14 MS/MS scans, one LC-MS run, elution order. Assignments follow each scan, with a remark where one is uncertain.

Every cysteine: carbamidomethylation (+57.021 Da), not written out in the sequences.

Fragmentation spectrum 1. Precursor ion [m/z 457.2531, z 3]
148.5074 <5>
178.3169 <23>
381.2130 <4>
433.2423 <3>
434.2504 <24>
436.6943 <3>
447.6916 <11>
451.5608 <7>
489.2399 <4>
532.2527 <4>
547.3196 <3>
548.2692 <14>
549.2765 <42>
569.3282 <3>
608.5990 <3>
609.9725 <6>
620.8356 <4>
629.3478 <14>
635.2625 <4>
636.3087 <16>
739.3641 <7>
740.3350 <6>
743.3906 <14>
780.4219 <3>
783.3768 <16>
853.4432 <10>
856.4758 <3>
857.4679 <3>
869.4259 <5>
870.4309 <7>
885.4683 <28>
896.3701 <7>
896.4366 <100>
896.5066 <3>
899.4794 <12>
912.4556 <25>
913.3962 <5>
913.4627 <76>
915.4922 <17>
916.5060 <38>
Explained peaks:
ion	m/z
z11(2+)	569.3282
c8	896.5066
c12(2+)	620.8356
Potential peptides:
1. TDKNGIIHTSVGK [probable]

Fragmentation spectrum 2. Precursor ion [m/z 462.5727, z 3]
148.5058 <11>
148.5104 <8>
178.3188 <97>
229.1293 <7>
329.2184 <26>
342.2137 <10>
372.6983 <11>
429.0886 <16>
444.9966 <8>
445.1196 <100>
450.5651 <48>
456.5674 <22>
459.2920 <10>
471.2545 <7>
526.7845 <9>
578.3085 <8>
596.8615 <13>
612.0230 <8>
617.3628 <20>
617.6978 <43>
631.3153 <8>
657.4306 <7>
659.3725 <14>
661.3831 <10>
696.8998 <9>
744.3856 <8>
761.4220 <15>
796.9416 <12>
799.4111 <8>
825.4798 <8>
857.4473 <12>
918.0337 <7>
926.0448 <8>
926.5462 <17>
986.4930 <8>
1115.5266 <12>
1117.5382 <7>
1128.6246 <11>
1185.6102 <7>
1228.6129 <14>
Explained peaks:
ion	m/z
y6	744.3856
y6(2+)	372.6983
y10(2+)	578.3085
z5	631.3153
z7	799.4111
z9(2+)	526.7845
c8	857.4473
c9	986.4930
c10	1115.5266
c11	1228.6129
precursor-H2O(3+)	456.5674
Potential peptides:
1. ETSRPAPTEELR [secure]

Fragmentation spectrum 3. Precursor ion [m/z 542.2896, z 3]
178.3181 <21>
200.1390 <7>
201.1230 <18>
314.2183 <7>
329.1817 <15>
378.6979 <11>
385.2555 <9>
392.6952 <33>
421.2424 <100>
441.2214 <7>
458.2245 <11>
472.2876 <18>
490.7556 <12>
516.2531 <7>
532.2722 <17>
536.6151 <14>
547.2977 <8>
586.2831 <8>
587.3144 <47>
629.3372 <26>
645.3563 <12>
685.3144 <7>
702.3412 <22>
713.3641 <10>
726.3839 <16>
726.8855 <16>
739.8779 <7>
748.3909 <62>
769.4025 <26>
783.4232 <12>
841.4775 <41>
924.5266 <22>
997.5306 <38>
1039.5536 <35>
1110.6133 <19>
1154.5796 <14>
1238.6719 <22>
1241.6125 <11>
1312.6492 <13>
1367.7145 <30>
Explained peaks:
ion	m/z
y4	532.2722
y5	645.3563
y7	841.4775
y7(2+)	421.2424
y13(2+)	713.3641
z4	516.2531
z5	629.3372
z8	924.5266
z9	1039.5536
z10	1154.5796
z11	1241.6125
z12	1312.6492
z14(2+)	769.4025
b2	200.1390
b7	685.3144
b8(2+)	392.6952
b9(2+)	441.2214
b10(2+)	490.7556
b11(2+)	547.2977
b14(2+)	739.8779
c3	314.2183
c4	385.2555
c5	472.2876
c6	587.3144
c7	702.3412
c10	997.5306
c11	1110.6133
c12	1238.6719
c13	1367.7145
c14(2+)	748.3909
precursor-NH3(3+)	536.6151
Potential peptides:
1. AKPASDDVPVLQEQK [secure]

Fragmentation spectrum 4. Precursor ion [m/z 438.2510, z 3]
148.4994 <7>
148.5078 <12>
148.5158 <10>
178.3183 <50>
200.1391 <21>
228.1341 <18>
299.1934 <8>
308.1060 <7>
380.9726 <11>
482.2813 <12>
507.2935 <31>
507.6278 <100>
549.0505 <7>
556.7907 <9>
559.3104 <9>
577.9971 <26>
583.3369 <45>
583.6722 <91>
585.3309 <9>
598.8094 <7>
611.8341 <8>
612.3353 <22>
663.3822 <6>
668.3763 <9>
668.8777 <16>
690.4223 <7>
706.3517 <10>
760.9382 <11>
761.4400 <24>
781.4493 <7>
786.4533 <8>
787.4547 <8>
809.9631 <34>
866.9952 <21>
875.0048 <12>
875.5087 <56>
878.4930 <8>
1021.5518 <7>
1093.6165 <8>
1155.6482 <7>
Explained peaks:
ion	m/z
y10(2+)	583.3369
z9	1021.5518
c6	663.3822
c10	1155.6482
Potential peptides:
1. FKELGALLHER [probable]

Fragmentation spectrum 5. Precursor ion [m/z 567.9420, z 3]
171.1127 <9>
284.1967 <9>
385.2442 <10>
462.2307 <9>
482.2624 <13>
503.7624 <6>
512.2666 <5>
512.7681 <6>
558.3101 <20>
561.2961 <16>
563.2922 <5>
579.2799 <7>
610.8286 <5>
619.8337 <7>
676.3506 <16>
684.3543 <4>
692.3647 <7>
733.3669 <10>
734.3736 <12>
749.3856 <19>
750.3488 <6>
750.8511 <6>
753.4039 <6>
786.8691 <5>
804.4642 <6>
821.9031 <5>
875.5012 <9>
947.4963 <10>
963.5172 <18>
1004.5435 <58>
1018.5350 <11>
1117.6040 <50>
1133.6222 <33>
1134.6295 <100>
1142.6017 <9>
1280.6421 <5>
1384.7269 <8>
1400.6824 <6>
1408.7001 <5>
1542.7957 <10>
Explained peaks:
ion	m/z
y11	1400.6824
z12(2+)	750.3488
c13(2+)	786.8691
z12(2+) M+1	750.8511
Potential peptides:
1. VSDYVVYQWDKDGK [uncertain]
Further peaks fit a co-eluting peptide: VALTGLTMAEK, 2+, precursor 567.32. Ions: b2 171.1127, b3 284.1967, b4 385.2442, y5 579.2799, y6 692.3647, y7 749.3856, y9 963.5172

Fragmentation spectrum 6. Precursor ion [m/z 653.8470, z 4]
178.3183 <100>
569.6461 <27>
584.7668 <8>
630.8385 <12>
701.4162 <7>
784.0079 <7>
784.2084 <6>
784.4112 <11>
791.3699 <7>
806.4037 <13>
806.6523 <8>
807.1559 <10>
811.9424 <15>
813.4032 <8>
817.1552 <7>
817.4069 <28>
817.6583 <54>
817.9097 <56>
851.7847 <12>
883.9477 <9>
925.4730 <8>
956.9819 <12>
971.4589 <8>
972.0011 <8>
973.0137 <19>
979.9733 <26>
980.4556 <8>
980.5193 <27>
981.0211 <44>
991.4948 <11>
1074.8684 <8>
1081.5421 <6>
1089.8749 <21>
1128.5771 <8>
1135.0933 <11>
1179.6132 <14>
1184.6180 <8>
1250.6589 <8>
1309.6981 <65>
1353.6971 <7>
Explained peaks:
ion	m/z
z9	991.4948
z12(2+)	630.8385
z17(2+)	956.9819
z21(2+)	1184.6180
b17(2+)	973.0137
c6	701.4162
c11	1353.6971
c14(2+)	811.9424
c20(2+)	1135.0933
Potential peptides:
1. VELDVKFDFDKAVVKPNSYGDVK [probable]

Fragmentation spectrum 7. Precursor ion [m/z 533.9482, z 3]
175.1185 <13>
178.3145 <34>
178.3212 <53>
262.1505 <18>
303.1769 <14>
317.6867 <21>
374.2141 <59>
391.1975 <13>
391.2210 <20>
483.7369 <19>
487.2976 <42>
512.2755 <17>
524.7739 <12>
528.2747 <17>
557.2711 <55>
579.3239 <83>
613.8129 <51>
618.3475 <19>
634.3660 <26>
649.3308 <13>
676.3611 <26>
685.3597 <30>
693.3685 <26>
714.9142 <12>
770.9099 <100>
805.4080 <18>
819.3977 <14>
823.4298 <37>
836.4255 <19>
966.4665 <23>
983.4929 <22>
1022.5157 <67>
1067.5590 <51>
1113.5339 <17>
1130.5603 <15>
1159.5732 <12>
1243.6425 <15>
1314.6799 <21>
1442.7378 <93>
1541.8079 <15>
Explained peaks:
ion	m/z
y1	175.1185
y2	303.1769
y3	374.2141
y4	487.2976
y5	634.3660
y5(2+)	317.6867
y6(2+)	391.2210
y12(2+)	693.3685
z5	618.3475
z9	1022.5157
z10	1159.5732
z12(2+)	685.3597
b8	819.3977
b9	966.4665
b9(2+)	483.7369
b10	1113.5339
b10(2+)	557.2711
b11(2+)	613.8129
b12(2+)	649.3308
c5	579.3239
c8	836.4255
c9	983.4929
c10	1130.5603
c11	1243.6425
c12	1314.6799
c13	1442.7378
precursor-NH3(3+)	528.2747
Potential peptides:
1. VDLPHDAAFFIAQR [secure]

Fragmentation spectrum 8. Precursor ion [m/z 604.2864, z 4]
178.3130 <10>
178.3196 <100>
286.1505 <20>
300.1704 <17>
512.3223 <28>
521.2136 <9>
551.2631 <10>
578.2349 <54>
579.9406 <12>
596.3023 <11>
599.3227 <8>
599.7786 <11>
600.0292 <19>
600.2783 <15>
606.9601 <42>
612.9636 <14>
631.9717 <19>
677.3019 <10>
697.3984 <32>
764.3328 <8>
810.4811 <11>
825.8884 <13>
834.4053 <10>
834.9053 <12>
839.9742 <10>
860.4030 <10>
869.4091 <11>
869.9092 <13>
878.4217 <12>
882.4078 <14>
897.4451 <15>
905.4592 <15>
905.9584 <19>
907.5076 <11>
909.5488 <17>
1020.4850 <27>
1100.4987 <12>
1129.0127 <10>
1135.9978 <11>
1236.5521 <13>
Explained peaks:
ion	m/z
y4	521.2136
y5	578.2349
y6	677.3019
y7	764.3328
z11	1236.5521
z15(2+)	882.4078
b13(2+)	825.8884
b14(2+)	869.4091
b14(3+)	579.9406
b15(3+)	612.9636
b16(3+)	631.9717
c13(2+)	834.4053
c17(2+)	1020.4850
c18(2+)	1100.4987
c19(2+)	1129.0127
b14-H2O(2+)	860.4030
precursor-H2O(4+)	599.7786
precursor-NH3(4+)	600.0292
precursor-NH3(4+) M+1	600.2783
c13(2+) M+1	834.9053
b14(2+) M+1	869.9092
Potential peptides:
1. KDPFM(+15.99)LHYNFPPFSVGECGR [probable]

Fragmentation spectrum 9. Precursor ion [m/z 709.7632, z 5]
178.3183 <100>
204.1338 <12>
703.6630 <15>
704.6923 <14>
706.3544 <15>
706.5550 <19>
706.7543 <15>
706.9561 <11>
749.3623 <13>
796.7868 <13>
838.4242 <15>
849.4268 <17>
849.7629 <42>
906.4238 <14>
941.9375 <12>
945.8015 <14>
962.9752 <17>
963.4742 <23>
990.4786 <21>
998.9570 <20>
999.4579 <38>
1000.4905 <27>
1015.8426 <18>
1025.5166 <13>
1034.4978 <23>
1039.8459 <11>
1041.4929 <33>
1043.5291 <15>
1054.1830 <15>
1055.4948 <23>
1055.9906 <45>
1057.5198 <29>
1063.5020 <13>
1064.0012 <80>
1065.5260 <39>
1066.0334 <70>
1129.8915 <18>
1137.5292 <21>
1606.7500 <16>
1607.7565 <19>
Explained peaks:
ion	m/z
y27(3+)	1015.8426
y28(3+)	1054.1830
z22(3+)	849.4268
c10	1000.4905
c19(2+)	1025.5166
c31(3+)	1129.8915
precursor-NH3(5+)	706.3544
precursor-NH3(5+) M+1	706.5550
precursor-NH3(5+) M+2	706.7543
precursor-NH3(5+) M+3	706.9561
z22(3+) M+1	849.7629
Potential peptides:
1. VATLDDDPGVRPTSHIWTAHEVPWLAYDGVAR [uncertain]

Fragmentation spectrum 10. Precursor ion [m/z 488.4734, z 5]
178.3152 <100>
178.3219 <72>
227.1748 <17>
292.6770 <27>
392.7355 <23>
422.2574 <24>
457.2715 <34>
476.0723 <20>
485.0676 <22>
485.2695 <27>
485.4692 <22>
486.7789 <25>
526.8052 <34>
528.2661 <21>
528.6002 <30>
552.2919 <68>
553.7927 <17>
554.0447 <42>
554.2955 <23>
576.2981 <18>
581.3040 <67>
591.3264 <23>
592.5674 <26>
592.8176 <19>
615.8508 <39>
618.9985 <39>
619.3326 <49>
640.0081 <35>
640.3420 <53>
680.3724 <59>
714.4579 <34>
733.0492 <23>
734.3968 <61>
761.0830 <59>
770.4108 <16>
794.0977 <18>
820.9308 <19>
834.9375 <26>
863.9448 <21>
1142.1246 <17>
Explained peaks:
ion	m/z
y10(2+)	615.8508
y11(2+)	680.3724
y14(3+)	552.2919
y15(3+)	581.3040
y16(3+)	618.9985
z7(2+)	422.2574
z8(2+)	486.7789
z20(3+)	770.4108
b2	227.1748
c6	714.4579
c13(2+)	734.3968
c17(3+)	640.0081
c20(3+)	761.0830
precursor-NH3(5+)	485.0676
precursor-NH3(5+) M+1	485.2695
precursor-NH3(5+) M+2	485.4692
y16(3+) M+1	619.3326
c17(3+) M+1	640.3420
Potential peptides:
1. ILLPM(+15.99)ISGTHELEEALHLIHR [uncertain]
2. ILLPM(+15.99)ISGTHELEEALHLLHR [uncertain]
These differ only by I and L, which have the same mass.

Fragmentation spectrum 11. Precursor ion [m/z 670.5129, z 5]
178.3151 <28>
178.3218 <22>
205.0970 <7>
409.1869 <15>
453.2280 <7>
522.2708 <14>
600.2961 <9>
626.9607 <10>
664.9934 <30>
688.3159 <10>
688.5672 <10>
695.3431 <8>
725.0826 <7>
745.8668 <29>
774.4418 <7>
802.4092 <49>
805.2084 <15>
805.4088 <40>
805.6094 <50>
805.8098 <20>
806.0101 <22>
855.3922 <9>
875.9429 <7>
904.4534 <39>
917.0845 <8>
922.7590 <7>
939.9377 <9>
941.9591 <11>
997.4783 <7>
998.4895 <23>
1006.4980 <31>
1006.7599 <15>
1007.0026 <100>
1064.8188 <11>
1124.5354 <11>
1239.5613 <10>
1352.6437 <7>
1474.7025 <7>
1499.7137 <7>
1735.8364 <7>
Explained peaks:
ion	m/z
y3	453.2280
y4	600.2961
b25(3+)	917.0845
c25(3+)	922.7590
Potential peptides:
1. VSNFLASHNGWITEASHHSDDLSGWFFMR [uncertain]

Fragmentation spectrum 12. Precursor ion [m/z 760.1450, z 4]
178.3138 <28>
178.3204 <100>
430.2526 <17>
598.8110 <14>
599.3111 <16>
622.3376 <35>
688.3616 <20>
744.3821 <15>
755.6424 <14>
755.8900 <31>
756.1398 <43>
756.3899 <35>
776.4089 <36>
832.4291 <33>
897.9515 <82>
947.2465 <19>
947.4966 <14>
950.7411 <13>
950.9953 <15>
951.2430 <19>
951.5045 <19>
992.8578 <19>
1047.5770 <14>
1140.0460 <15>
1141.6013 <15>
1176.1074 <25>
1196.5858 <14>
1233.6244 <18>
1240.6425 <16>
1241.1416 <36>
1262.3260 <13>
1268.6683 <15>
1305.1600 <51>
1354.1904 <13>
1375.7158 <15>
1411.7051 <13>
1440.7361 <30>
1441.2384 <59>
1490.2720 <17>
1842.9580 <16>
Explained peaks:
ion	m/z
y14(2+)	776.4089
y16(2+)	897.9515
z4	430.2526
z11(2+)	598.8110
z15(2+)	832.4291
z21(2+)	1176.1074
z22(2+)	1233.6244
z24(2+)	1354.1904
c6	688.3616
c9	1047.5770
c12	1375.7158
c16	1842.9580
c22(2+)	1240.6425
c23(2+)	1305.1600
c26(2+)	1440.7361
precursor-H2O(4+)	755.6424
precursor-NH3(4+)	755.8900
z11(2+) M+1	599.3111
precursor-NH3(4+) M+1	756.1398
precursor-NH3(4+) M+2	756.3899
c22(2+) M+1	1241.1416
c26(2+) M+1	1441.2384
Potential peptides:
1. ISNLQDFVLNVDQPEISLQHATESALR [probable]

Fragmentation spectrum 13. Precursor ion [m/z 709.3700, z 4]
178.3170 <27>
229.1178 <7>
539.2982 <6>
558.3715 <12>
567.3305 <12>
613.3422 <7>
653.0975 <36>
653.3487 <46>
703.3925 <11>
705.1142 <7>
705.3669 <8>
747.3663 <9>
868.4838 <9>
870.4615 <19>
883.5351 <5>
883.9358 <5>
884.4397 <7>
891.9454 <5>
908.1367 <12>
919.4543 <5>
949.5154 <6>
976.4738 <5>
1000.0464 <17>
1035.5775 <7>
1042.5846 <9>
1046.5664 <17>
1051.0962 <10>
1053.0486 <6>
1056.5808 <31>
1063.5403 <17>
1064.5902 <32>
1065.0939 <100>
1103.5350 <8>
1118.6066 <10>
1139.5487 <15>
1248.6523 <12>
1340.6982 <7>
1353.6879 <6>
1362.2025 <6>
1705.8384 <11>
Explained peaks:
ion	m/z
y16(2+)	891.9454
z16(2+)	883.9358
z17(2+)	919.4543
z21(2+)	1139.5487
c5	558.3715
c8	883.5351
precursor-NH3(4+)	705.1142
precursor-NH3(4+) M+1	705.3669
z16(2+) M+1	884.4397
Potential peptides:
1. LASLREPVDAFFEAVMINADDAGVRK [uncertain]

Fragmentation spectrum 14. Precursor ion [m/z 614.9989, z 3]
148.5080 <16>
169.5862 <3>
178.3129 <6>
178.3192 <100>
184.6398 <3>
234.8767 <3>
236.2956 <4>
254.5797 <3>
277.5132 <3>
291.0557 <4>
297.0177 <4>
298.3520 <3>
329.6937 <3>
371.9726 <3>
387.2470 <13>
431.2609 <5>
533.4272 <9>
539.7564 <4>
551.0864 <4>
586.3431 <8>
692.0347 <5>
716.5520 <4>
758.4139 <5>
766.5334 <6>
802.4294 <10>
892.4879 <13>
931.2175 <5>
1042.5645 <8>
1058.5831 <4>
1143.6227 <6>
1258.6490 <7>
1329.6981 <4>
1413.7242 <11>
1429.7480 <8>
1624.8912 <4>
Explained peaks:
ion	m/z
y9	1058.5831
y12	1429.7480
z5	586.3431
z9	1042.5645
z12	1413.7242
c4	431.2609
c7	802.4294
c10	1143.6227
c11	1258.6490
c12	1329.6981
Potential peptides:
1. DAVKELEDLLDALKDR [probable]

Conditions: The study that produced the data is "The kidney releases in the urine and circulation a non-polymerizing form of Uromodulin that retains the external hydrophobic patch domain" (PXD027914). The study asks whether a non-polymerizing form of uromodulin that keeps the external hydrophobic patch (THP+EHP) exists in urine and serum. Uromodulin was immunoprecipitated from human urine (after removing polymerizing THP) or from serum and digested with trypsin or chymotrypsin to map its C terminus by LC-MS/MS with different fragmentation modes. Conditions of this sample: organism: Homo sapiens; method: Orbitrap Fusion Lumos, trypsin digest, EThcD. Digested with trypsin. The experiment used EThcD for fragmentation.